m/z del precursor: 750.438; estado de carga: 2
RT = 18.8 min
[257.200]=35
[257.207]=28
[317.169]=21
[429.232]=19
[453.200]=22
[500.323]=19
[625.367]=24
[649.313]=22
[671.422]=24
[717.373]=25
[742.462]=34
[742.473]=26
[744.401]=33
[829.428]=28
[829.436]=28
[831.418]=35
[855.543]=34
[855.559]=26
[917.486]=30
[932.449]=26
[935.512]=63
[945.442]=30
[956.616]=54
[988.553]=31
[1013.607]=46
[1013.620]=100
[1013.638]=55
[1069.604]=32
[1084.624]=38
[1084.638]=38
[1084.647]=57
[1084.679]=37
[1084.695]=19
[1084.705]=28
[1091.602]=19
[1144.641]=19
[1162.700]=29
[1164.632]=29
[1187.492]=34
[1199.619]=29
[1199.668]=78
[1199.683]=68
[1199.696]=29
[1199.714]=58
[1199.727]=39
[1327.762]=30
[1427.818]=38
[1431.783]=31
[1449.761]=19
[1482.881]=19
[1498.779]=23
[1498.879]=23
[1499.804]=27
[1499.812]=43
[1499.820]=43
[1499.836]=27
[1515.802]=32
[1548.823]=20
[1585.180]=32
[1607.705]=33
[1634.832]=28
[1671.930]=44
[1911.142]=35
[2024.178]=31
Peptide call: ATKDAGTIAGLNVLR, probability 0.99
Theoretical neutral mass: 1498.8467 Da
Matched intensity: 19%
Backbone bonds with an ion: 8 of 14
Source protein: Heat shock cognate 71 kDa protein (HSPA8, P11142)
Organism: Homo sapiens
Observed mass: 1498.861 Da
Residues the ladder does not order: A1-T2, G10-R15
What each peak is: y12 1199.668, y11 1084.647, y9 956.616, y10 1013.607, y8 855.543, y7 742.462, y13 1327.762, b9 829.436, prec 1499.836, y6 671.422

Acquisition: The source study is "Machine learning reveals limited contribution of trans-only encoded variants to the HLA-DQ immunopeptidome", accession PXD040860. The sample originates from Homo sapiens. Sample details: run type: fraction series; strain: IHW09075; material: HLA-homozygous B lymphoblastoid cells; medium: RPMI with 15% fetal bovine serum and sodium pyruvate; extract: HLA-DQ-bound peptides (SPVL3 antibody affinity eluate); fraction: RP-HPLC fraction 21. Data were acquired on peptides that had not been treated with a protease. MS/MS acquired on TripleTOF 5600.